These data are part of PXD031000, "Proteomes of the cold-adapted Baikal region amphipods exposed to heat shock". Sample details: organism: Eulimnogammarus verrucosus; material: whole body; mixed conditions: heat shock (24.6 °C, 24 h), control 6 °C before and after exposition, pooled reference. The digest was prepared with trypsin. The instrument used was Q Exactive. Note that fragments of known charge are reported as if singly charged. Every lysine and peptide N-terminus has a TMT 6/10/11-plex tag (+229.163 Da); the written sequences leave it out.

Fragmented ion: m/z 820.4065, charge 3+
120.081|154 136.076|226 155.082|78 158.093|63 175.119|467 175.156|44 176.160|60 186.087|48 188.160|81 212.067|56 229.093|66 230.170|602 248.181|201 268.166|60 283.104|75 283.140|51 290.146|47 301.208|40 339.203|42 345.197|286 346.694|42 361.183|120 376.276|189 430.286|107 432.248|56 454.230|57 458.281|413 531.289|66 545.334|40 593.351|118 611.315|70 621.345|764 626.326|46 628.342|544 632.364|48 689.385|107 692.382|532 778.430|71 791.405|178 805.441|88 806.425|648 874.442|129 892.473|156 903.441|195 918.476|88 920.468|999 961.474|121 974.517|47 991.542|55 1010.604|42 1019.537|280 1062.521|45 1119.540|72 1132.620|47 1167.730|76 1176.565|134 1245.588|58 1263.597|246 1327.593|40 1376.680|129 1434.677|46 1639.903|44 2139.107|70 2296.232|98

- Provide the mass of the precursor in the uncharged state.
  2458.198 Da, obtained as 3 × (m/z − 1.00728).

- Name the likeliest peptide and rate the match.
    DLYANNVLSGGTSM(ox)YPGIADR (99%)

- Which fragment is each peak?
  920.468 is b6; 621.345 is b3; 806.425 is b5; 230.170 is cleaved tag; 628.342 is y6; 692.382 is b4; 175.119 is y1; 458.281 is b2; 345.197 is b1; 1019.537 is b7; 1263.597 is y13-CH4SO; 136.076 is imm. Y; 903.441 is b6-NH3; 791.405 is y7; 892.473 is a6; 1176.565 is y12-CH4SO; 1376.680 is y14-CH4SO; 874.442 is y8-CH4SO; 961.474 is y9-CH4SO; 361.183 is y3; 593.351 is a3; 430.286 is a2; 155.082 is int(PG); 1119.540 is y11-CH4SO; 778.430 is a5; 611.315 is y6-NH3; 531.289 is y5; 229.093 is int(NN); 158.093 is y1-NH3; 268.166 is int(PGI); 454.230 is int(PGIAD); 991.542 is a7; 186.087 is int(AN); 1132.620 is b8; 290.146 is y2; 1062.521 is y10-CH4SO; 339.203 is int(PGIA); 1327.593 is y13

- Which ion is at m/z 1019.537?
  The ion b7 gives the peak at m/z 1019.537; it corresponds to the first 7 residues (DLYANNV), charge 1+.

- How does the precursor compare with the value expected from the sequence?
  m/z calculated: 820.4073. Resulting error: -1.0 ppm.